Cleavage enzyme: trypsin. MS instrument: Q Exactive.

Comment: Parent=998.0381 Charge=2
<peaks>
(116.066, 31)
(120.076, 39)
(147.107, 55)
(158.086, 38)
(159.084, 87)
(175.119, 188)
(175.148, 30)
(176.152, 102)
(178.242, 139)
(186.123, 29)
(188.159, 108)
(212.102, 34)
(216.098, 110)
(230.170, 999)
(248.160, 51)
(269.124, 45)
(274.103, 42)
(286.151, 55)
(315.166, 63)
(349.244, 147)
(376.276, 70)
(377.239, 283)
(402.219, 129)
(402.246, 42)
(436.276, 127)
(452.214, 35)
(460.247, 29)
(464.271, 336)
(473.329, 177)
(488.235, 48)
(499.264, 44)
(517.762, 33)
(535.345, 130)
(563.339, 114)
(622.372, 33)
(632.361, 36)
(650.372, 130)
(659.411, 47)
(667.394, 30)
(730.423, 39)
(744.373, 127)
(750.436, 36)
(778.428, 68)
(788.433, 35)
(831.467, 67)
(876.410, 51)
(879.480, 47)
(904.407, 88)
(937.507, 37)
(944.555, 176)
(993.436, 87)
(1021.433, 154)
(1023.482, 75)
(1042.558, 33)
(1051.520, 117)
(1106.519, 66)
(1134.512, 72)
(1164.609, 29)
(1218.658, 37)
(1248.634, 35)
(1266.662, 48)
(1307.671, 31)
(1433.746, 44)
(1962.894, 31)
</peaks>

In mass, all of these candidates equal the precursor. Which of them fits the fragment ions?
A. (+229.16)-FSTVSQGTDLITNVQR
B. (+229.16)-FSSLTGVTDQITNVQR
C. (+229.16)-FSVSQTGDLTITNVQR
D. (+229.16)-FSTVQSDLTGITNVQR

Choice C ((+229.16)-FSVSQTGDLTITNVQR). b and y ion matches: 6 for A, 5 for B, 13 for C and 6 for D.

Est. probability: 0.99
Interpreted peaks:
  175.119 y1
  230.170 tag ion
  274.103 internal TGD
  286.151 y2-NH3
  315.166 internal VSQ
  349.244 a1
  377.239 b1
  402.246 y3
  436.276 a2
  464.271 b2
  499.264 y4-NH3
  535.345 a3
  563.339 b3
  622.372 a4
  632.361 b4-H2O
  650.372 b4
  730.423 y6
  750.436 a5
  778.428 b5
  831.467 y7
  879.480 b6
  944.555 y8
  1042.558 y9-NH3
  1051.520 b8
  1164.609 b9
  1248.634 b10-NH3